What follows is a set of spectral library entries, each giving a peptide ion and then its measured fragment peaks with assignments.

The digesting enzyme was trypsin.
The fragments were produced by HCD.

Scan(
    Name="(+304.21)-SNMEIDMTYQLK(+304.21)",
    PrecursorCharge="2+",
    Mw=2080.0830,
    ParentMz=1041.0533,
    ions=[(1924.9735, 20), (1921.9597, 23), (1920.9596, 11), (1907.9443, 4), (1903.9276, 4), (1852.9199, 4), (1849.9019, 3), (1777.8835, 3), (1690.8351, 3), (1632.7657, 3), (1631.7903, 10), (1630.7748, 3, "b11"), (1518.6963, 17), (1517.7023, 7, "b10"), (1490.6924, 4), (1445.7629, 4), (1429.7180, 5), (1407.6663, 6), (1406.6482, 3), (1390.6395, 11), (1389.6384, 5, "b9"), (1372.6315, 8), (1371.6222, 4, "b9-H2O"), (1362.6370, 3), (1332.6621, 3), (1316.7316, 9), (1315.7262, 4, "y8"), (1226.5726, 18, "b8"), (1209.5654, 12, "b8-H2O M+1"), (1208.5598, 12, "b8-H2O"), (1202.6434, 13, "y7"), (1198.5751, 3, "a8"), (1182.5465, 4), (1125.5216, 18, "b7"), (1106.5685, 6), (1087.6155, 17, "y6"), (1081.4772, 3), (1059.5669, 6), (1032.5476, 8), (1005.5003, 3), (994.4846, 64, "b6"), (977.4615, 3, "b6-NH3"), (956.5746, 14, "y5"), (930.5153, 3), (927.4791, 3), (879.4567, 27, "b5"), (855.5264, 24, "y4"), (851.4575, 6, "a5"), (800.4467, 3), (766.3724, 58, "b4"), (738.3774, 11, "a4"), (736.4529, 4), (715.3608, 7), (704.4282, 6), (692.4634, 25, "y3"), (675.4350, 11, "y3-NH3"), (674.4529, 4, "y3-H2O"), (637.3312, 20, "b3"), (617.3951, 4), (609.3358, 11, "a3"), (604.3995, 5), (580.3640, 3), (564.4045, 46, "y2"), (553.7872, 4), (508.3430, 3), (506.2906, 23, "b2"), (488.2792, 3, "b2-H2O"), (478.2943, 5, "a2"), (451.3203, 100, "y1"), (450.3171, 3), (418.2986, 3), (404.2843, 6), (393.1779, 3, "internal TYQ"), (392.2467, 25, "b1"), (388.2878, 14), (376.2515, 3), (375.1337, 4, "internal NME"), (364.2520, 8, "a1"), (330.1125, 3), (326.2004, 3), (324.1564, 6), (323.2252, 21), (305.2147, 39, "whole tag"), (292.1298, 3, "internal YQ"), (248.1941, 4), (233.1806, 26), (232.1773, 9), (230.1704, 50), (227.1027, 5), (197.1288, 3), (195.1130, 4), (179.1700, 6), (178.1666, 4), (175.1193, 4), (174.1530, 4), (173.1497, 3), (136.0759, 8, "imm Y"), (110.0717, 15), (104.0533, 4, "imm M"), (101.0715, 4, "imm Q")]
)
Match probability: 0.99

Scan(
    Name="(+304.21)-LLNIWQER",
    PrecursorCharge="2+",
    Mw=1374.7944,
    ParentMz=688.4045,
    ions=[(1247.6774, 6), (1243.6616, 6), (1220.6851, 95), (1219.6809, 91), (1218.6776, 89), (1215.6652, 100), (1214.6664, 45), (1201.6567, 12), (1200.6527, 4), (1198.6388, 10), (1197.6445, 9), (1162.4854, 3), (1146.6362, 11), (1143.6239, 7), (1128.6135, 3), (1071.5927, 7), (1039.5159, 3), (958.5100, 22, "y7"), (953.9941, 4), (944.5906, 10, "b5"), (912.5073, 3), (845.4270, 11, "y6"), (828.3994, 8, "y6-NH3"), (796.4052, 4), (785.3983, 4), (772.4525, 4), (758.5095, 39, "b4"), (758.3142, 4), (731.3857, 9, "y5"), (730.5146, 9, "a4"), (659.4041, 3), (647.3757, 3), (645.4263, 46, "b3"), (618.3002, 11, "y4"), (617.4352, 4, "a3"), (601.2747, 9, "y4-NH3"), (598.3903, 4), (584.2491, 8), (567.2187, 4), (564.4055, 6), (564.3158, 8), (561.3522, 3), (548.3760, 7), (531.3843, 10, "b2"), (486.2717, 3), (471.2731, 3), (467.2632, 3), (462.2881, 6), (451.3207, 22), (449.3048, 5), (432.2204, 5, "y3"), (418.2989, 31, "b1"), (415.1944, 8, "y3-NH3"), (404.2844, 3), (398.1680, 4), (397.1824, 5), (390.3042, 13, "a1"), (388.2893, 9), (376.2518, 3), (341.2197, 8, "internal LNI"), (323.2255, 5), (322.2420, 4), (315.1455, 5), (305.2147, 27, "whole tag"), (304.1623, 5, "y2"), (298.1190, 4), (287.1356, 4, "y2-NH3"), (269.1247, 4), (258.1092, 4), (233.1804, 10), (232.1774, 4), (230.1708, 19), (228.1548, 4), (228.1349, 10), (227.5923, 5), (204.1136, 3), (179.1697, 4), (175.1192, 66, "y1"), (173.1291, 4), (161.1762, 3), (159.1760, 3), (159.0919, 32, "imm W"), (158.0927, 12, "y1-NH3"), (157.1696, 7), (157.1632, 4), (156.1660, 6), (156.0769, 23), (147.1128, 4), (136.0760, 8), (135.6322, 4), (135.6272, 4), (135.5162, 3), (124.1124, 3), (120.0812, 19), (116.0711, 4), (115.0870, 5), (112.0874, 8, "imm R-NH3"), (110.0717, 38), (102.0555, 8, "imm E"), (101.0717, 10, "imm Q")]
)
Match probability: 0.99

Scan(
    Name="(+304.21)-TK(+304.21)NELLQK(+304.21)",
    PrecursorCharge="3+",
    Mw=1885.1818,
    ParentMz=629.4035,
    ions=[(1577.9537, 5), (1575.9575, 13), (1573.9469, 7), (1571.9396, 10), (1569.9374, 5), (1567.9237, 6), (1565.9191, 10), (1563.9203, 5), (1558.9353, 3), (1554.9185, 2), (1548.8901, 2), (1307.8237, 3, "b6"), (1280.7576, 3), (1194.7351, 4, "b5"), (1152.7040, 3), (1151.7008, 2), (1147.6843, 2), (1103.6523, 3), (1102.6655, 7), (1100.6522, 8), (1097.6434, 11), (1096.6477, 5), (1081.6517, 3, "b4"), (1048.6320, 3, "y6"), (1038.6637, 18), (1037.6620, 17), (1036.6587, 14), (1033.6450, 26), (1032.6462, 16), (964.6192, 4), (961.6053, 2), (934.5939, 2, "y5"), (926.5322, 2), (924.5228, 3), (921.5119, 2), (889.5716, 3), (865.0361, 18), (863.5313, 18), (863.0312, 7), (857.5291, 3), (856.5287, 3), (855.0228, 2), (829.0164, 4), (808.4368, 3), (807.4597, 3), (806.4222, 5), (805.5475, 6, "y4"), (791.4946, 4), (776.5046, 2), (760.5256, 7), (743.4626, 8), (740.9713, 2, "y7 2+"), (718.4420, 5, "b7 2+"), (694.3773, 3), (692.4631, 12, "y3"), (677.4880, 5), (654.4130, 8, "b6 2+"), (640.4161, 2), (621.8800, 3), (605.3961, 6), (603.3795, 5), (597.8730, 11, "b5 2+"), (597.3932, 100), (596.8990, 8), (583.8730, 5), (581.2939, 3), (579.3793, 14, "y2"), (564.4047, 8), (562.3524, 13, "y2-NH3"), (561.3696, 2, "y2-H2O"), (554.3743, 4), (548.3741, 2), (541.3291, 19, "b4 2+"), (534.3580, 3), (534.3212, 3), (531.3844, 3), (527.3322, 4), (517.2953, 4), (508.3422, 3), (476.8079, 2, "b3 2+"), (451.3203, 40, "y1"), (434.2572, 9), (418.2990, 7), (406.2622, 9, "b1"), (390.3046, 3), (388.2881, 9), (323.2249, 6), (305.2146, 20, "whole tag"), (303.2005, 3), (277.2190, 2), (233.1806, 12), (232.1773, 7), (230.1704, 30), (198.0876, 2), (179.1697, 2), (176.1600, 2), (175.1191, 4), (173.1498, 2), (120.0810, 3), (110.0717, 6)]
)
Match probability: 0.99